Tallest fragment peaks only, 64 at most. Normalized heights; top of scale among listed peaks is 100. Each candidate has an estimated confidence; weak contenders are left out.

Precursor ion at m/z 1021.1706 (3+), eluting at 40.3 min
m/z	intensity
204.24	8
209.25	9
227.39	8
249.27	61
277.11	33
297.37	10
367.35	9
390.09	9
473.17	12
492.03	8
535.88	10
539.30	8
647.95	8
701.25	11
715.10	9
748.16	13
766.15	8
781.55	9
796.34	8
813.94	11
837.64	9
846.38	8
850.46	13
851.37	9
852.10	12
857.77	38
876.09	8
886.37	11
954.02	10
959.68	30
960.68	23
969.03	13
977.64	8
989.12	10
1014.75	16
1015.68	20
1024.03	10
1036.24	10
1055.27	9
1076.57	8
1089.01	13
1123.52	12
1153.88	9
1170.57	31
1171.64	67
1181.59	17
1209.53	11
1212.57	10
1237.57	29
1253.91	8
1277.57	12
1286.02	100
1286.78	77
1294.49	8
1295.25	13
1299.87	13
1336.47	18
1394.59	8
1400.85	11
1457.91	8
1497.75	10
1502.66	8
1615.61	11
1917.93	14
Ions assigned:
1170.57: y10
1917.93: y17
959.68: y17(2+)
1123.52: y20(2+) +AEQ
1237.57: y23(2+) +GGL
1286.02: y24(2+) +P
1336.47: y25(2+) +T
277.11: b2 +YI
390.09: b3 +L
886.37: b9
1015.68: b10 +E
249.27: a2
473.17: b4-H2O or y8(2+)
857.77: y24(3+) or y7
Candidate: YILTPGGLAEQPGQAEHQPESPLNETQR via the M+1 peak (confidence 55%) / YILTPGGLAEQ[+0.9840]PGQAEHQPESPLNETQR (confidence 15%) / YILTPGGLAEQPGQAEHQ[+0.9840]PESPLNETQR (confidence 5%)

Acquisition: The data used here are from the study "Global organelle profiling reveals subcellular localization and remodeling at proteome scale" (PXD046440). Organisms in this study: Homo sapiens and Human coronavirus OC43. The study maps the subcellular location of human proteins by immuno-capture of organelles and subcellular structures from HEK293 cells carrying CRISPR-introduced endogenous tags, followed by mass spectrometry. It also profiles how protein localization changes after infection with coronavirus OC43. A centrifugation-based nuclear/organelle/cytosol fractionation complements the immunoprecipitations. The sample: strain: HEK293; material: cells. enzyme=trypsin. Mass spectrometer Orbitrap Fusion Lumos, fragmentation HCD. Fragment tolerance: 0.5 m/z.